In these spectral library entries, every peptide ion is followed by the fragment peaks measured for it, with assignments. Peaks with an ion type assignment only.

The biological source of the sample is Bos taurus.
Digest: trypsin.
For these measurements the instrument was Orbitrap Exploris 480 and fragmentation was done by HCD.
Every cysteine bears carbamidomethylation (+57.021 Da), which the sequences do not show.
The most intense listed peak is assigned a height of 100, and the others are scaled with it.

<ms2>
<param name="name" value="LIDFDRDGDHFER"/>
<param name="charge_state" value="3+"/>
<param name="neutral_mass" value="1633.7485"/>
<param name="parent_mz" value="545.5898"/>
<m_z>110.071 120.081 158.092 175.119 199.180 227.175 516.237 588.286 647.283 696.286 704.797 761.339</m_z>
<rel_int>24 100 8 32 62 15 11 25 26 9 56 26</rel_int>
<annotation>"H immonium" "F immonium" "y1-17" "y1" "a2" "b2" "y8^2+" "y4" "y10^2+" "y11-17^2+" "y11^2+" "y12^2+"</annotation>
</ms2>
Confidence in the match: high, 99%

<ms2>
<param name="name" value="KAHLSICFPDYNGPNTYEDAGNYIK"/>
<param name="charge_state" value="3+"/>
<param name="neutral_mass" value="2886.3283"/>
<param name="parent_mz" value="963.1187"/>
<m_z>110.071 120.081 129.102 136.076 147.113 212.103 213.087 260.197 360.158 450.283 479.252 490.194 585.295 594.324 650.396 665.363 780.387 810.432 909.432 957.502 1072.496 1169.581 1173.545 1287.584 1332.651 1384.639 1441.658 1446.689 1503.709</m_z>
<rel_int>100 49 40 66 43 25 34 20 26 18 16 17 22 21 27 45 36 31 52 66 68 30 42 21 17 25 27 23 24</rel_int>
<annotation>"H immonium" "F immonium" "y1-18" "Y immonium" "y1" "int(PN)" "int(PD)" "y2" "int(FPD)" "b4" "b8^2+" "int(PDYN)" "b10^2+" "y5" "b6" "y6" "y7" "b7" "y8" "b8" "y9" "b10" "y10" "y11" "b11" "y12" "y13" "b12" "b13"</annotation>
</ms2>
Confidence in the match: high, 99%